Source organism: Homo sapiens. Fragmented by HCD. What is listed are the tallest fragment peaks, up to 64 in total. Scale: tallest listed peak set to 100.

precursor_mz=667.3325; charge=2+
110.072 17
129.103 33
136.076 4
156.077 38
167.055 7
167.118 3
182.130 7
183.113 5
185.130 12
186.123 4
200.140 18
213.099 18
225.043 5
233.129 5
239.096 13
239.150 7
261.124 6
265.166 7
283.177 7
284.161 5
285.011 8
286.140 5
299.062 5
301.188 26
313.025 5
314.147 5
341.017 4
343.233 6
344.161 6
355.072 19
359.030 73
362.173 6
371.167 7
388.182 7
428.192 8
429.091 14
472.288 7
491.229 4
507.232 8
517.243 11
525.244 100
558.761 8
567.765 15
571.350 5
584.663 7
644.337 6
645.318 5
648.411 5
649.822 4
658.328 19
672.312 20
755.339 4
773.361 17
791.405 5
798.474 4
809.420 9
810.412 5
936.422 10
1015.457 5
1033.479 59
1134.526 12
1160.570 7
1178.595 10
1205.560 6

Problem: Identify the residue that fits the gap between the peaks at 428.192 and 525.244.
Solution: The spacing of 97.052 matches proline (P), whose residue mass is 97.053.

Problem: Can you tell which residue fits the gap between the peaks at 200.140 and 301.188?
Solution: The gap comes to 101.048. The residue that fits is threonine (T), residue mass 101.048.

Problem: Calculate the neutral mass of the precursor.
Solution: First m/z − 1.00728, then × 2: 1332.650 Da.

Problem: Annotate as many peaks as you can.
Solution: immonium H (110.072), immonium Y (136.076), y(1) (156.077), b(2)-H2O (182.130), b(2)-NH3 (183.113), b(2) (200.140), y(2) (213.099), int PY-CO (233.129), int PY (261.124), b(3)-H2O (283.177), b(3)-NH3 (284.161), b(3) (301.188), y(3) (314.147), int TPY-H2O (344.161), int TPY (362.173), y(4) (371.167), y(5) (428.192), y(6)-H2O (507.232), y(10)++ (517.243), y(6) (525.244), y(11)-H2O++ (558.761), y(11)++ (567.765), b(6)-H2O (644.337), precursor-H2O++ (658.328), y(7) (672.312), y(8) (773.361), b(7)-H2O (791.405), b(7) (809.420), y(9) (936.422), y(10)-H2O (1015.457), y(10) (1033.479), y(11) (1134.526), b(12)-H2O (1160.570), b(12) (1178.595), y(12) (1205.560)

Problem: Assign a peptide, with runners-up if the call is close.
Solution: KATPYTFPGGTGH, 0.99